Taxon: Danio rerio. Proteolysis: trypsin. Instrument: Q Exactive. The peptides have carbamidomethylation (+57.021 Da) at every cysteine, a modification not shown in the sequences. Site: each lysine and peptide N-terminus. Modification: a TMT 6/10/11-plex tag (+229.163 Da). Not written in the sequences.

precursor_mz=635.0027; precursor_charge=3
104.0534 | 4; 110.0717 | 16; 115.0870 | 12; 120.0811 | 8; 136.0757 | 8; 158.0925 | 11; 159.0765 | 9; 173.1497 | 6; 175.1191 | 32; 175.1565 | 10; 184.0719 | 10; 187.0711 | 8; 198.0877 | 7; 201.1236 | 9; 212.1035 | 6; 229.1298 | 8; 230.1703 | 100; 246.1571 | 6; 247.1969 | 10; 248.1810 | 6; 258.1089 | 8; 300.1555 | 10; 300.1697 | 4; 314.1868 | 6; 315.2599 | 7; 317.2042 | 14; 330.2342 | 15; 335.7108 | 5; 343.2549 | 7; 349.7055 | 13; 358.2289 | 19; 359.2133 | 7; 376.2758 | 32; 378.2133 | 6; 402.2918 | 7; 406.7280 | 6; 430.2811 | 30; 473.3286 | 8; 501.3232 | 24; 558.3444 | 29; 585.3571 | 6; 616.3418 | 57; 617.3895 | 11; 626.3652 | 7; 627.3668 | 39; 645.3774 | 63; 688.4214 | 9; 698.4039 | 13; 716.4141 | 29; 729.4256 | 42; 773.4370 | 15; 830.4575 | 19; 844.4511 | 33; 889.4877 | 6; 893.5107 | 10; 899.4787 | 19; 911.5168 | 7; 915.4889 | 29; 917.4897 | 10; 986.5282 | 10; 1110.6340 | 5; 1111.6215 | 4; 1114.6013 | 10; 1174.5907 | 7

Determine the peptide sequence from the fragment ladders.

For precursor m/z 635.0027 and charge 3+: neutral mass 1901.986 Da.

For the y series, read from the C-terminus and start from water plus a proton (19.018):
y1 175.1191: +156.1013 = R
y2 246.1571: +71.0380 = A
y ion 616.3418: +370.1847 = a gap that this step does not resolve
y ion 729.4256: +113.0838 = L/I
y ion 844.4511: +115.0255 = D
y ion 915.4889: +71.0378 = A
y ion 986.5282: +71.0393 = A
From the end of the y ladder to the whole peptide (MH+): 916.47 = a gap that this step does not resolve

b series from the N-terminal end, starting value H+ (1.007):
b1 317.2042: +316.1969 = S with the terminal +229.16
b3 501.3232: +184.1190 = possibly A + L/I
b4 558.3444: +57.0212 = G
b5 645.3774: +87.0330 = S
b6 716.4141: +71.0367 = A
b7 773.4370: +57.0229 = G
b8 830.4575: +57.0205 = G
b9 917.4897: +87.0322 = S
b ion 1174.5907: +257.1010 = possibly A + W, or C(+57.02) + P, or E + Q

Sequence with mass gaps: S[gap 184.1190]GSAGGSAADL[gap 370.1847]AR. L = Leu or Ile.

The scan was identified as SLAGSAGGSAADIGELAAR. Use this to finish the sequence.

184.1190: LA, 184.121 by calculation
370.1847: GELA, 370.185 by calculation
The whole peptide comes to 1902.001 Da, against 1901.986 measured.

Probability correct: 99%
Ion assignments:
158.0925 → y1-NH3
159.0765 → internal SA
175.1191 → y1
187.0711 → internal AD
229.1298 → y2-NH3
230.1703 → whole tag
246.1571 → y2
258.1089 → internal AAD
300.1555 → internal ADI
300.1697 → y3-NH3
317.2042 → b1
402.2918 → a2
473.3286 → a3
501.3232 → b3
558.3444 → b4
616.3418 → y6
627.3668 → b5-H2O
645.3774 → b5
688.4214 → a6
698.4039 → b6-H2O
716.4141 → b6
729.4256 → y7
773.4370 → b7
830.4575 → b8
844.4511 → y8
899.4787 → b9-H2O
915.4889 → y9
917.4897 → b9
986.5282 → y10
1174.5907 → b12